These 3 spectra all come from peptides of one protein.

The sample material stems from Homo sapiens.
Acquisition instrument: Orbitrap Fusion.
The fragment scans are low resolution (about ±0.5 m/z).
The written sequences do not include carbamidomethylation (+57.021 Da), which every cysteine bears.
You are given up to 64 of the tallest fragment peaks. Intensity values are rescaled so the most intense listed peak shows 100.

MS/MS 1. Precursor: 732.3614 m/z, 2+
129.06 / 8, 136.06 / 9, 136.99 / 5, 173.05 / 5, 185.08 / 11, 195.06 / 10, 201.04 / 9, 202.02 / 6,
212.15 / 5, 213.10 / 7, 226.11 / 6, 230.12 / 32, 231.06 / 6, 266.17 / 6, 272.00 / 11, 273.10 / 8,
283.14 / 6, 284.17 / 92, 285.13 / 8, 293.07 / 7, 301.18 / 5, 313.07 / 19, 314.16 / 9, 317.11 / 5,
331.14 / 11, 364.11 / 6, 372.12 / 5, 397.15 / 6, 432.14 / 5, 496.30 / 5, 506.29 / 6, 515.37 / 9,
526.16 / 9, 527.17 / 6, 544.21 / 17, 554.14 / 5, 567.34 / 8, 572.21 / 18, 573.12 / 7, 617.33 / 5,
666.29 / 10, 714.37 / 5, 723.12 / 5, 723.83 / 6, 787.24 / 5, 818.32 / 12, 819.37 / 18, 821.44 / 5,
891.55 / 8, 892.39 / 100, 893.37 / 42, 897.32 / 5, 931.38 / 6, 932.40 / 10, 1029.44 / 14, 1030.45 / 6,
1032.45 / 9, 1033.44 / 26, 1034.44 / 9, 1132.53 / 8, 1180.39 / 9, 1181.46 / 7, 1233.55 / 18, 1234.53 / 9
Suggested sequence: EAAYHPEVAPDVR[Label:13C(6)15N(4)]
Match confidence: 0.99
Assignments: y1 +R[Label:13C(6)15N(4)] 185.08, y2 +V 284.17, y4 +PD 496.30, y5 +A 567.34, y6 +V 666.29, y8 +PE 892.39, y9 +H 1029.44, y9++ 515.37, b2 +EA 201.04, b3 +A 272.00, b5 +YH 572.21, b8 +PEV 897.32, b11 +APD 1180.39, y2-H2O 266.17, b5-H2O 554.14, a2 173.05, a5 544.21, immonium Y 136.06, b5 M+1 573.12, y8 M+1 893.37, y9 M+1 1030.45, b11 M+1 1181.46

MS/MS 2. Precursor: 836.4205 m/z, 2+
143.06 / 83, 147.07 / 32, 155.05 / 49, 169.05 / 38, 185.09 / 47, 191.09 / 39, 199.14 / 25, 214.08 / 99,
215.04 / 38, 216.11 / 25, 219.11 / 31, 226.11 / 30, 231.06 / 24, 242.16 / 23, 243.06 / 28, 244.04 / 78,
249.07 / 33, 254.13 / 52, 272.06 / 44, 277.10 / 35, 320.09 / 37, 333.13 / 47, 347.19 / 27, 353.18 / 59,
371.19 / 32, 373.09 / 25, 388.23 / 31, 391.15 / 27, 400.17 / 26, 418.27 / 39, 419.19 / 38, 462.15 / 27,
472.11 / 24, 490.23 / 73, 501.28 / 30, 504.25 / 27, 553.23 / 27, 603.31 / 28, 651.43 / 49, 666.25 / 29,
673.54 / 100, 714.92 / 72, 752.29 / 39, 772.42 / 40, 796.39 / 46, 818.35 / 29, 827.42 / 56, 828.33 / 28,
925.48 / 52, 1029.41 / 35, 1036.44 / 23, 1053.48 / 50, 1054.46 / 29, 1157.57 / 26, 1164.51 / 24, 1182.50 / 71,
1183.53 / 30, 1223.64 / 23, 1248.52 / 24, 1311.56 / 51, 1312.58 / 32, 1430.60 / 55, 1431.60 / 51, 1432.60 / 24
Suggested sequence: AAAFEEQENETVVVK[Label:13C(6)15N(2)]
Match confidence: 0.99
Assignments: y1 +K[Label:13C(6)15N(2)] 155.05, y2 +V 254.13, y3 +V 353.18, y5 +TV 553.23, y7 +NE 796.39, y8 +E 925.48, y9 +Q 1053.48, y10 +E 1182.50, y11 +E 1311.56, b2 +AA 143.06, b3 +A 214.08, b5 +FE 490.23, y9-NH3 1036.44, y10-H2O 1164.51, b5-H2O 472.11, a4 333.13, a5 462.15, precursor-H2O++ 827.42, y9 M+1 1054.46, y10 M+1 1183.53, y11 M+1 1312.58

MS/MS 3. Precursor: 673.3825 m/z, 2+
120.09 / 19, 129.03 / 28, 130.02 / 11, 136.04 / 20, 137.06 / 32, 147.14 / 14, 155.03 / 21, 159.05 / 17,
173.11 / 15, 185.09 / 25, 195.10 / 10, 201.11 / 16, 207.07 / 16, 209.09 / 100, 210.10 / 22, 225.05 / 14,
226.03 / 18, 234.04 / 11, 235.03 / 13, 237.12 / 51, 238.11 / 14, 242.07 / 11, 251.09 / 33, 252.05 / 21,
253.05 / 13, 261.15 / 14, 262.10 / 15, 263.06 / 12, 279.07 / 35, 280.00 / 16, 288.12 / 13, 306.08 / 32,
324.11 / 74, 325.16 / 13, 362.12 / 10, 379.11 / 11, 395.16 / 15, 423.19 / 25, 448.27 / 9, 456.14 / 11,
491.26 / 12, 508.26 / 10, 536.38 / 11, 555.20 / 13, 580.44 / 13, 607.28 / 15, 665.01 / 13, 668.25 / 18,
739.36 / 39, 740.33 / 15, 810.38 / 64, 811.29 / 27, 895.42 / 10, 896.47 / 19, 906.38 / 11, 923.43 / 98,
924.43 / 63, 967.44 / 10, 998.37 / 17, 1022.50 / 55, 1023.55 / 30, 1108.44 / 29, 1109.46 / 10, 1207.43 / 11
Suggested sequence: VSHVLAALQAGNR[Label:13C(6)15N(4)]
Match confidence: 0.99
Assignments: y1 +R[Label:13C(6)15N(4)] 185.09, y5 555.20, y6 +L 668.25, y7 +A 739.36, y8 +A 810.38, y9 +L 923.43, y10 +V 1022.50, y11++ +H 580.44, b3 +VSH 324.11, b4 +V 423.19, b5 +L 536.38, b6 +A 607.28, b3-H2O 306.08, a2 159.05, a4 395.16, a5 508.26, y7 M+1 740.33, y8 M+1 811.29, y9 M+1 924.43, y10 M+1 1023.55

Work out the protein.
Talin-1 (TLN1, Q9Y490).